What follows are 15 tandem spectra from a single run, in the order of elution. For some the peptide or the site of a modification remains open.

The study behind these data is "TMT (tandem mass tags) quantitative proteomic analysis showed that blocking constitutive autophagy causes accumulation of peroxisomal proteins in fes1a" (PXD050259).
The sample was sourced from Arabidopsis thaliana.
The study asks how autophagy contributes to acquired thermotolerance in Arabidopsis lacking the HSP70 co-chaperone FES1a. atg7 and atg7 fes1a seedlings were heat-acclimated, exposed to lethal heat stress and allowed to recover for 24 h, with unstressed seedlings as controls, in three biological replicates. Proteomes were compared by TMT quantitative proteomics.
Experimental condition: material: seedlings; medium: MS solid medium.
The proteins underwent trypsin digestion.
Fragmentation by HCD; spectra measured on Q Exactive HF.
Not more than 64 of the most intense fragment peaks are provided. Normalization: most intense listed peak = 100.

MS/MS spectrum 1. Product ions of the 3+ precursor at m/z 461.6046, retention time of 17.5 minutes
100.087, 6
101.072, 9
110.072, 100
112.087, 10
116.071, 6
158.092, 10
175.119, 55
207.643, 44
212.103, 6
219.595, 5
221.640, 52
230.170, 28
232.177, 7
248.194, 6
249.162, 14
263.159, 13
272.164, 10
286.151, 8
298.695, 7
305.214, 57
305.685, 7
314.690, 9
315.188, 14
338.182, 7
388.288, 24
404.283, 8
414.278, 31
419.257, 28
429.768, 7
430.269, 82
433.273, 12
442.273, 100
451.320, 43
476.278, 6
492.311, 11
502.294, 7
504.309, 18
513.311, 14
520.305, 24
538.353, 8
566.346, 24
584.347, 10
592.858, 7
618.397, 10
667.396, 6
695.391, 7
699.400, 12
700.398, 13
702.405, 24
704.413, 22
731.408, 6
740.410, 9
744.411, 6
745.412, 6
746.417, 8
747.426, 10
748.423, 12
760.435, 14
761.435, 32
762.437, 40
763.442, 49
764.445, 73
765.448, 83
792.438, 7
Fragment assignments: 451.320 is y1, 566.346 is y2, 667.396 is y3, 442.273 is b1, 221.640 is b1^2+, 314.690 is b3^2+, 305.685 is b3-18^2+, 414.278 is a1, 110.072 is imm(H), 305.214 is whole tag
Top hit: (tmtpro)-HVSSTDK(tmtpro) with an M+1 precursor
How sure: fairly confident, 95%
Alternatives: nothing close
Calculated mass: 1380.7858 Da; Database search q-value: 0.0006; Order not fixed by the main ion series: V2-S3

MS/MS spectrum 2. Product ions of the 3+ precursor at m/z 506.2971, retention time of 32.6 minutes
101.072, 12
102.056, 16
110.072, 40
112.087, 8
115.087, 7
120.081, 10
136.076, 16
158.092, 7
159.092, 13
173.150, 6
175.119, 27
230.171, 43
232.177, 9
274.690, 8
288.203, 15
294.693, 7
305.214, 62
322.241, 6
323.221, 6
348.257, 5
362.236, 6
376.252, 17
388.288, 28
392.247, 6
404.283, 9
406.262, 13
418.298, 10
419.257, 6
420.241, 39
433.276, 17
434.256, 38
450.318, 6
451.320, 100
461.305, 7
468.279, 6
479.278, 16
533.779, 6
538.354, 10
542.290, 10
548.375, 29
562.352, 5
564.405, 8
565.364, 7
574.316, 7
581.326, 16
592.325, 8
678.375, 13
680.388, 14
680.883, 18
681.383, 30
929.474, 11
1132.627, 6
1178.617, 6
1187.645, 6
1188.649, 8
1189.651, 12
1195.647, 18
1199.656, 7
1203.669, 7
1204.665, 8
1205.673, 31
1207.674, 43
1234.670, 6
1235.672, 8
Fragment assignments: 451.320 is y1, 565.364 is y2, 468.279 is y5^2+, 434.256 is b1, 581.326 is b2, 680.388 is b3, 406.262 is a1, 102.056 is imm(E), 112.087 is imm(R-17), 120.081 is imm(F), 305.214 is whole tag
Top hit: (tmtpro)-EFVRDNK(tmtpro) with an M+1 precursor
How sure: confident, 98%
Alternatives: nothing close
Calculated mass: 1514.8702 Da; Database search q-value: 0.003; Order not fixed by the main ion series: R4-D5

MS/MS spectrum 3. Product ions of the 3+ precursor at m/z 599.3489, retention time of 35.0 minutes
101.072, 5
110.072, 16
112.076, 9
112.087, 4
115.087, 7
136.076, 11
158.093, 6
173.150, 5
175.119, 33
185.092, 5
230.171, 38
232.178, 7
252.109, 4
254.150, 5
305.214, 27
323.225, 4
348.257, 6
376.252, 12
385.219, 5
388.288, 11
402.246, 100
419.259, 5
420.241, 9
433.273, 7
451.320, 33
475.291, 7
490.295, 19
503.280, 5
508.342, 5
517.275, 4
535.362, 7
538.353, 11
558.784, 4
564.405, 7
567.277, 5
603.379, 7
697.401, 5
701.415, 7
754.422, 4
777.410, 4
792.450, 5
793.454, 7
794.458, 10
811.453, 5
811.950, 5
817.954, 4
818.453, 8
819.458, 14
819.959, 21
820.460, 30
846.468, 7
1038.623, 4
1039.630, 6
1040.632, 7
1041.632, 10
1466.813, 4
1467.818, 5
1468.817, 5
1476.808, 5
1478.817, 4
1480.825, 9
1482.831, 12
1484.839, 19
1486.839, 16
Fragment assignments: 175.119 is y1, 402.246 is y4, 517.275 is y5, 475.291 is y6^2+, 376.252 is b1, 433.273 is b2, 490.295 is b3, 603.379 is b4, 846.468 is b6, 697.401 is b8^2+, 754.422 is b10^2+, 158.093 is y1-17, 385.219 is y4-17, 348.257 is a1, 101.072 is imm(Q), 112.087 is imm(R-17), 305.214 is whole tag
Top hit: (tmtpro)-AGGLQDK(tmtpro)DGGIR with an M+1 precursor
How sure: confident, 99%
Alternatives: nothing close
Calculated mass: 1794.0245 Da; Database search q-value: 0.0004; Order not fixed by the main ion series: Q5-D6

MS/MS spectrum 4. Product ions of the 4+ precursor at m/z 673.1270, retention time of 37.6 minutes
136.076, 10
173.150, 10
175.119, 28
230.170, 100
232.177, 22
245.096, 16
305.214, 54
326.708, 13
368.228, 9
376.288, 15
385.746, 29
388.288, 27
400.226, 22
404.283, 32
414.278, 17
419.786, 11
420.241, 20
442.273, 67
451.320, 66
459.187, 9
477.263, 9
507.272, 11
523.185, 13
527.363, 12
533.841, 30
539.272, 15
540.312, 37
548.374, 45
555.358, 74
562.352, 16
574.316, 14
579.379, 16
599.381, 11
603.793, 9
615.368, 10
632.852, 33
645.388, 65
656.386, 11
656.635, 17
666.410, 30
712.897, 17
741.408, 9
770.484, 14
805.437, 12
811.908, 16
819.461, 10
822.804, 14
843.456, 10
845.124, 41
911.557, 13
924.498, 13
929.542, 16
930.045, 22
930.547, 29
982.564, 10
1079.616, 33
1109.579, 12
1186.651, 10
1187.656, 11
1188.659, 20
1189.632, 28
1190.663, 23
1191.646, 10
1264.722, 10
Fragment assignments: 175.119 is y1, 770.484 is y3, 385.746 is y3^2+, 982.564 is y5, 1079.616 is y6, 540.312 is y6^2+, 632.852 is y8^2+, 811.908 is y12^2+, 419.786 is b2^2+, 533.841 is b4^2+, 562.352 is b5^2+, 712.897 is b8^2+, 741.408 is b9^2+, 805.437 is b10^2+, 645.388 is internal PDK(tmtpro), 136.076 is imm(Y), 305.214 is whole tag
Top hit: (tmtpro)-K(tmtpro)TLDGGEDGQPPDK(tmtpro)YR with an M+1 precursor
How sure: confident, 99%
Alternatives: nothing close
Calculated mass: 2687.4700 Da; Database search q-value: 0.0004; Order not fixed by the main ion series: K1-T2, L3-D4, G6-D8, P12-D13, K14-Y15

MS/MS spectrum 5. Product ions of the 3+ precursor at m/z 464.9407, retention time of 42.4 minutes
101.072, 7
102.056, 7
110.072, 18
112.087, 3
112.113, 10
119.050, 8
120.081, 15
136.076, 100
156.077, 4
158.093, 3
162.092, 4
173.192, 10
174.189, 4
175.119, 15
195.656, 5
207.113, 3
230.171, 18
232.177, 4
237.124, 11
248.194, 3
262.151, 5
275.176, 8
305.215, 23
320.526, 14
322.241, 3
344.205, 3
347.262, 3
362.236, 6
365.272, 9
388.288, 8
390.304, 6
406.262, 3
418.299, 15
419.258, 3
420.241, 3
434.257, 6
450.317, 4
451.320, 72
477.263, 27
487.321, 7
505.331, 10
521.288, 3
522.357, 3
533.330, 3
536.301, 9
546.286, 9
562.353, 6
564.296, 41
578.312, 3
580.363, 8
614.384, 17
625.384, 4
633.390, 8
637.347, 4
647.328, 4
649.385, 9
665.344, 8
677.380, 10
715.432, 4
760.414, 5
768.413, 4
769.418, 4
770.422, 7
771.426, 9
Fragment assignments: 451.320 is y1, 614.384 is y2, 715.432 is y3, 362.236 is b1, 477.263 is b2, 564.296 is b3, 677.380 is b4, 546.286 is b3-18, 760.414 is b5-18, 536.301 is a3, 649.385 is a4, 136.076 is imm(Y), 305.215 is whole tag
Top hit: (tmtpro)-GDSLTYK(tmtpro) with an M+1 precursor
How sure: confident, 99%
Alternatives: nothing close
Calculated mass: 1390.7953 Da; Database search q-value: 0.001; Order not fixed by the main ion series: none

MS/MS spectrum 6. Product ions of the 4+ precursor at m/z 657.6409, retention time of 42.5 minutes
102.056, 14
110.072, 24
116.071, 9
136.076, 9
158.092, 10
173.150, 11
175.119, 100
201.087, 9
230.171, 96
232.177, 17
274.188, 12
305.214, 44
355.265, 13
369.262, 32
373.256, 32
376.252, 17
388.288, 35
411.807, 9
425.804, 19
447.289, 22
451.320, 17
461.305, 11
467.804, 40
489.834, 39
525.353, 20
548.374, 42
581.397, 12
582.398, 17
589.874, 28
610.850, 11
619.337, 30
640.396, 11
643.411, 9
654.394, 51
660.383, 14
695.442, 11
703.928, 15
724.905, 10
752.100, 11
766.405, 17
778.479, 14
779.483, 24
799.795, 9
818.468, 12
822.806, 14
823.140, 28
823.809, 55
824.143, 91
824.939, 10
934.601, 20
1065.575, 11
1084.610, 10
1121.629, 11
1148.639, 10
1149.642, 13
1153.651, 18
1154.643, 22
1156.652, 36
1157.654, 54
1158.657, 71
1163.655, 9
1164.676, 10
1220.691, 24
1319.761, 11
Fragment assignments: 175.119 is y1, 274.188 is y2, 373.256 is y3, 934.601 is y5, 467.804 is y5^2+, 1220.691 is y9, 610.850 is y9^2+, 1319.761 is y10, 660.383 is y10^2+, 724.905 is y11^2+, 824.939 is y13^2+, 369.262 is b1^2+, 425.804 is b2^2+, 489.834 is b3^2+, 525.353 is b4^2+, 589.874 is b5^2+, 654.394 is b6^2+, 703.928 is b7^2+, 752.100 is b13^3+, 158.092 is y1-17, 102.056 is imm(E), 305.214 is whole tag
Top hit: (tmtpro)-K(tmtpro)LQAEEVGGGDK(tmtpro)EVVR with an M+1 precursor
How sure: confident, 99%
Alternatives: nothing close
Calculated mass: 2625.5272 Da; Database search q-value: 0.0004; Order not fixed by the main ion series: G8-D11, K12-E13

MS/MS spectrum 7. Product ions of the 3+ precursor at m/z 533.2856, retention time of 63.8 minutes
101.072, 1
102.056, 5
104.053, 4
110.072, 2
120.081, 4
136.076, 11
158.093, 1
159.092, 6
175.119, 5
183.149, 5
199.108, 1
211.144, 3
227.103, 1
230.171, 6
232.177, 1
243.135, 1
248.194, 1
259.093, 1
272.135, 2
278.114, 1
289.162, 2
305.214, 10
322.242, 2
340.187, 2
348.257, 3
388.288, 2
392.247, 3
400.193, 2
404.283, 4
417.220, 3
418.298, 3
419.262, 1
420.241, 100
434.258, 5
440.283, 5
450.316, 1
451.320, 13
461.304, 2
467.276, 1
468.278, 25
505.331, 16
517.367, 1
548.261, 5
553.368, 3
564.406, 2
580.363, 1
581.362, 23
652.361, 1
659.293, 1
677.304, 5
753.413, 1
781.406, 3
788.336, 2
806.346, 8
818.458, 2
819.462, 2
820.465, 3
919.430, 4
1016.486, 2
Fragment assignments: 175.119 is y1, 289.162 is y2, 417.220 is y3, 548.261 is y4, 677.304 is y5, 806.346 is y6, 919.430 is y7, 1016.486 is y8, 468.278 is b1, 581.362 is b2, 158.093 is y1-17, 272.135 is y2-17, 400.193 is y3-17, 659.293 is y5-18, 788.336 is y6-18, 440.283 is a1, 553.368 is a2, 340.187 is internal PLE, 101.072 is imm(Q), 102.056 is imm(E), 104.053 is imm(M), 136.076 is imm(Y), 305.214 is whole tag
Top hit: (tmtpro)-YIPLEEMQNR with an M+1 precursor
How sure: confident, 99%
Alternatives: nothing close
Calculated mass: 1595.8302 Da; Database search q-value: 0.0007; Order not fixed by the main ion series: none

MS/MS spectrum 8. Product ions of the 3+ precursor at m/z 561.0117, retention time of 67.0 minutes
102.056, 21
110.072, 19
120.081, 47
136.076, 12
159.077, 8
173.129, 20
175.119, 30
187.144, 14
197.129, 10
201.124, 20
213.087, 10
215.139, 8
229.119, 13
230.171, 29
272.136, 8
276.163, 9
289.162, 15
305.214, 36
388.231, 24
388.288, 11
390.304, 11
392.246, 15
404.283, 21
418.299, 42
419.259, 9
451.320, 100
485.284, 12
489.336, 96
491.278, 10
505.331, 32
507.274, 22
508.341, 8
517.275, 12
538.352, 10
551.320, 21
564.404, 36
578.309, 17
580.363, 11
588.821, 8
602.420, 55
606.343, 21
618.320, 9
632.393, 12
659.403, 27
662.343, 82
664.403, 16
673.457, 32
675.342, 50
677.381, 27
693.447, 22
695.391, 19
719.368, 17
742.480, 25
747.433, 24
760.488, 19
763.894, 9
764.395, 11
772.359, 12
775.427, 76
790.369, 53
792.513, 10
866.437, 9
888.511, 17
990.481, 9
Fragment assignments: 451.320 is y1, 564.404 is y2, 693.447 is y3, 792.513 is y4, 538.352 is y7^2+, 419.259 is b1, 662.343 is b4, 775.427 is b5, 888.511 is b6, 747.433 is a5, 102.056 is imm(E), 305.214 is whole tag
Top hit: (tmtpro)-NEGGIIVEIK(tmtpro) with an M+1 precursor
How sure: confident, 99%
Alternatives: nothing close
Calculated mass: 1679.0115 Da; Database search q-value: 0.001; Order not fixed by the main ion series: E2-G3

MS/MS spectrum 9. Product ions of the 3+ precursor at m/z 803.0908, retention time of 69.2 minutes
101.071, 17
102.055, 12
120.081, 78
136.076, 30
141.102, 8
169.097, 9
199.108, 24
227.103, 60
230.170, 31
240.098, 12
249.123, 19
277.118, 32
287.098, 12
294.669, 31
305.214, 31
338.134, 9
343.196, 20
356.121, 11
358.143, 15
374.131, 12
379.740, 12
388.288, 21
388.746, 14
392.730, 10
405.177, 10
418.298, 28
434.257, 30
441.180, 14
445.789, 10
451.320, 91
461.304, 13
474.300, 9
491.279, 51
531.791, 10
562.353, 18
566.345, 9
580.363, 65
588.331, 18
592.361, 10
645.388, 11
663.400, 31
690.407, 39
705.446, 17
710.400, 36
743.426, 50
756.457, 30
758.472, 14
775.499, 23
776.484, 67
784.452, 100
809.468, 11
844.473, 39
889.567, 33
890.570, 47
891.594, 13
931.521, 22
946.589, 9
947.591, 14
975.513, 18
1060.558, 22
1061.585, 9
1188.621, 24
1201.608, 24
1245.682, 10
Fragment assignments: 451.320 is y1, 566.345 is y2, 710.400 is y4, 809.468 is y5, 418.298 is b1, 592.361 is b3, 705.446 is b4, 776.484 is b5, 758.472 is b5-18, 102.055 is imm(E), 136.076 is imm(Y), 305.214 is whole tag
Top hit: (tmtpro)-LSSLADNGSVGEYVGSDK(tmtpro) with an M+1 precursor
How sure: leaning, 70%
Alternatives: (tmtpro)-LSSLADN(deam)GSVGEYVGSDK(tmtpro) - doubtful, 20%
The 1 Da shift has two readings: isotope or deamidation.

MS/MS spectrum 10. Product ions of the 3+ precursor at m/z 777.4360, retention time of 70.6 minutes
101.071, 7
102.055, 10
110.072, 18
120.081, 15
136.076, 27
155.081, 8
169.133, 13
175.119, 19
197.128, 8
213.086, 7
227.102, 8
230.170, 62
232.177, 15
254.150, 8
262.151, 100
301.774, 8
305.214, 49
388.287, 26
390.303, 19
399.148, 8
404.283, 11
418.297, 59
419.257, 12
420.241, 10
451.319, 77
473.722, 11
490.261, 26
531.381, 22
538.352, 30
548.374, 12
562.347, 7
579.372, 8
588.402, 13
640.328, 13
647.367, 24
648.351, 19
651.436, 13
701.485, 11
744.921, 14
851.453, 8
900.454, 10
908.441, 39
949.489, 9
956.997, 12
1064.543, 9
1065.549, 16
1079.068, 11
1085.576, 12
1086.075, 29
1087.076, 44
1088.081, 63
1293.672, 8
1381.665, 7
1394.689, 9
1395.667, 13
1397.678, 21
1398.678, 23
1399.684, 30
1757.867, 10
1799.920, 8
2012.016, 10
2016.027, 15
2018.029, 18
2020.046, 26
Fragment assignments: 451.319 is y1, 579.372 is y2, 900.454 is y14^2+, 956.997 is y15^2+, 418.297 is b1, 531.381 is b2, 588.402 is b3, 701.485 is b4, 562.347 is y2-17, 390.303 is a1, 101.071 is imm(Q), 102.055 is imm(E), 305.214 is whole tag
Top hit: (tmtpro)-LIGLAGETNIQGEEQK(tmtpro) and a sodium ion in place of a proton (+21.982 Da), position not fixed by the fragments
How sure: tentative, 40%
Alternatives: nothing close

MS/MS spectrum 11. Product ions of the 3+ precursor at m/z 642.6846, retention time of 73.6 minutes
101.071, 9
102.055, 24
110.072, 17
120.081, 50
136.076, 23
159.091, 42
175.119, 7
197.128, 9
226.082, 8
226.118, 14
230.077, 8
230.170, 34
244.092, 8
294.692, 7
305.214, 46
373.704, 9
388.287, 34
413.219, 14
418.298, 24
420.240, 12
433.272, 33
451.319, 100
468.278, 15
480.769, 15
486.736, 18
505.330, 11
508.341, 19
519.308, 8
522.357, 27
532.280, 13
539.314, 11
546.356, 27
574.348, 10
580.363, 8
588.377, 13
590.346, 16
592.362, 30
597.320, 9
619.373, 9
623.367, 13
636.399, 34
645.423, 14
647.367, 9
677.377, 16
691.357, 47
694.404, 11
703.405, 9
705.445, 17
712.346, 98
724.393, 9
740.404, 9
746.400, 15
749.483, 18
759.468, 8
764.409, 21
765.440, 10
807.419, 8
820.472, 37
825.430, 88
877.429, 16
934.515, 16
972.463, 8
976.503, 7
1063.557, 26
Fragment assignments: 451.319 is y1, 588.377 is y2, 294.692 is y2^2+, 703.405 is y3, 420.240 is b1, 691.357 is b4, 877.429 is b5, 976.503 is b6, 110.072 is imm(H), 120.081 is imm(F), 159.091 is imm(W), 305.214 is whole tag
Top hit: (tmtpro)-DGVDWVFVDHK(tmtpro) with an M+1 precursor
How sure: confident, 99%
Alternatives: nothing close
Calculated mass: 1924.0340 Da; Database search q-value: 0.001; Order not fixed by the main ion series: G2-D4, F7-V8

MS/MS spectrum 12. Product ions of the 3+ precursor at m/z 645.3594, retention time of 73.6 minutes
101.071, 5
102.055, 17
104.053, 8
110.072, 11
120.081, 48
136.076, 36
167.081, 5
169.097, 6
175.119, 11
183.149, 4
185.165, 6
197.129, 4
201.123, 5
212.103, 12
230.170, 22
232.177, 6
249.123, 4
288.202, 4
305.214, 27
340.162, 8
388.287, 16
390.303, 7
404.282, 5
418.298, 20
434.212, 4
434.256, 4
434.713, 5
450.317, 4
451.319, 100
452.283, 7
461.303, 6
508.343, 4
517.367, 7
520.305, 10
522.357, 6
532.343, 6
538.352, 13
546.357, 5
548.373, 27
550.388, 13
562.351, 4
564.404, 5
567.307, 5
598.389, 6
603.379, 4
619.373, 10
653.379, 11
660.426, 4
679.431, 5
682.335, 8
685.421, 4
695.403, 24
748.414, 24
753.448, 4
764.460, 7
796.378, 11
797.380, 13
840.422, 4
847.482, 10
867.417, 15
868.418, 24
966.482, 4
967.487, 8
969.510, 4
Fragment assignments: 451.319 is y1, 550.388 is y2, 679.431 is y3, 520.305 is b2, 619.373 is b3, 748.414 is b4, 847.482 is b5, 101.071 is imm(Q), 102.055 is imm(E), 104.053 is imm(M), 120.081 is imm(F), 305.214 is whole tag
Top hit: (tmtpro)-SQVEVMEFEVK(tmtpro) with an M+1 precursor
How sure: confident, 99%
Alternatives: nothing close
Calculated mass: 1932.0523 Da; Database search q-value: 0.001; Order not fixed by the main ion series: S1-Q2, M6-F8

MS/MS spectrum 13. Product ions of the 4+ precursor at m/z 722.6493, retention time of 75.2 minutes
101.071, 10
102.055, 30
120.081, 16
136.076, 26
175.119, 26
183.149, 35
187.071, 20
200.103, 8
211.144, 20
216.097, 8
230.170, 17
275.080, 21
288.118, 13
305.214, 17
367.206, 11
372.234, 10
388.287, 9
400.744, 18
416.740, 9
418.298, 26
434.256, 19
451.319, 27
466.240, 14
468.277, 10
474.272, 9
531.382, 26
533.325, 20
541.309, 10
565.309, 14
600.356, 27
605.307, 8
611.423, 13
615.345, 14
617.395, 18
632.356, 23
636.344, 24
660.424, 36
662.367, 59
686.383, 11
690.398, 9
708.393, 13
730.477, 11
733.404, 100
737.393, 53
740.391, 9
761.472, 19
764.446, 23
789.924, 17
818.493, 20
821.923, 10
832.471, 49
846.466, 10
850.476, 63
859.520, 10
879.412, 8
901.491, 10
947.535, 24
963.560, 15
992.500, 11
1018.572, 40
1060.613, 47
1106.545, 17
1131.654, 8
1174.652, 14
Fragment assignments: 175.119 is y1, 605.307 is y5, 632.356 is y8^2+, 740.391 is y10^2+, 821.923 is y11^2+, 418.298 is b1, 531.382 is b2, 660.424 is b3, 761.472 is b4, 818.493 is b5, 947.535 is b6, 1018.572 is b7, 1131.654 is b8, 541.309 is y5-64, 600.356 is y8-64^2+, 708.393 is y10-64^2+, 789.924 is y11-64^2+, 288.118 is internal ETG, 102.055 is imm(E), 136.076 is imm(Y), 305.214 is whole tag
Top hit: (tmtpro)-LIETGEAIIYSEPEK(tmtpro)PVM(ox)SR with an M+1 precursor
How sure: confident, 99%
Alternatives: nothing close
Calculated mass: 2885.5705 Da; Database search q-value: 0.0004; Order not fixed by the main ion series: S11-E12, P13-K15, P16-S19

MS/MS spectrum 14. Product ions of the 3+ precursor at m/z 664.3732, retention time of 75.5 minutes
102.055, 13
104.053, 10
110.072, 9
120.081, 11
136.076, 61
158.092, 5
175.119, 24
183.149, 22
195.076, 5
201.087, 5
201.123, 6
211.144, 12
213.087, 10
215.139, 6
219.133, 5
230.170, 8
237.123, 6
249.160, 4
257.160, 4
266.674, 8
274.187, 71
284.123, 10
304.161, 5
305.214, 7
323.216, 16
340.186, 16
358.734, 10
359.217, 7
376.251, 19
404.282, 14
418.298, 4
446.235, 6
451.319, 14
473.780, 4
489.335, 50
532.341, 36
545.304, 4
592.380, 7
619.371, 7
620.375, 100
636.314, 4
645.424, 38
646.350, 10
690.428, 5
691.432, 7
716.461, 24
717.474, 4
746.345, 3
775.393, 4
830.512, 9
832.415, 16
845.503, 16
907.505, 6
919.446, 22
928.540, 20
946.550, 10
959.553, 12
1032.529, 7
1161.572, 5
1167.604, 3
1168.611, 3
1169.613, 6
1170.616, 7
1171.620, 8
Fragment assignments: 175.119 is y1, 274.187 is y2, 446.235 is y4, 545.304 is y5, 646.350 is y6, 775.393 is y7, 832.415 is y8, 919.446 is y9, 1032.529 is y10, 1161.572 is y11, 376.251 is b1, 489.335 is b2, 620.375 is b3, 830.512 is b5, 959.553 is b6, 158.092 is y1-17, 257.160 is y2-17, 592.380 is a3, 183.149 is internal PI-28, 201.123 is internal IS, 211.144 is internal PI, 340.186 is internal PIE, 102.055 is imm(E), 104.053 is imm(M), 305.214 is whole tag
Top hit: (tmtpro)-ALMPIEISGETVGDVR
How sure: fairly confident, 90%
Alternatives: nothing close
Calculated mass: 1990.0730 Da; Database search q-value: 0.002; Order not fixed by the main ion series: P4-I5, G13-D14

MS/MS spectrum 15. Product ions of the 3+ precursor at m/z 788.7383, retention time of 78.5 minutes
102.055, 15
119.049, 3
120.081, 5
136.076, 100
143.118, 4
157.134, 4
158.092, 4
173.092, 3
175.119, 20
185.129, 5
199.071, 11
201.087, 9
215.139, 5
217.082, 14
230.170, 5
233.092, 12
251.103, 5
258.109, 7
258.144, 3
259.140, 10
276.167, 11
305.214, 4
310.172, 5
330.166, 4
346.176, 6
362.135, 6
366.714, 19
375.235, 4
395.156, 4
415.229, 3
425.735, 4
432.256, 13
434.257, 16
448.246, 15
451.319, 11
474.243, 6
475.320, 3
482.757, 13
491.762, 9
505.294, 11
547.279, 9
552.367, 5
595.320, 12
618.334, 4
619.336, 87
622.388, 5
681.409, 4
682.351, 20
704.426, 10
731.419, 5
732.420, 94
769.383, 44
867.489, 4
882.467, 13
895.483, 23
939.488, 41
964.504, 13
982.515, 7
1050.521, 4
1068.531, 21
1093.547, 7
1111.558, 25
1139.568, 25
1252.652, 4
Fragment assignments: 175.119 is y1, 276.167 is y2, 375.235 is y3, 432.256 is y4, 595.320 is y5, 682.351 is y6, 769.383 is y7, 882.467 is y8, 939.488 is y9, 1068.531 is y10, 1139.568 is y11, 1252.652 is y12, 434.257 is b1, 505.294 is b2, 619.336 is b3, 732.420 is b4, 895.483 is b5, 982.515 is b6, 1111.558 is b7, 158.092 is y1-17, 259.140 is y2-17, 415.229 is y4-17, 1050.521 is y10-18, 964.504 is b6-18, 1093.547 is b7-18, 704.426 is a4, 867.489 is a5, 157.134 is internal IA-28, 173.092 is internal AE-28, 185.129 is internal IA, 199.071 is internal SE-18, 201.087 is internal AE, 217.082 is internal SE, 233.092 is internal YS-18, 251.103 is internal YS, 258.109 is internal AEG, 258.144 is internal GIS, 330.166 is internal SEI, 395.156 is internal SSYG, 102.055 is imm(E), 136.076 is imm(Y), 305.214 is whole tag
Top hit: (tmtpro)-EANLYSEIAEGISSYGVTR with an M+1 precursor
How sure: confident, 99%
Alternatives: nothing close
Calculated mass: 2362.1977 Da; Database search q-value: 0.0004; Order not fixed by the main ion series: none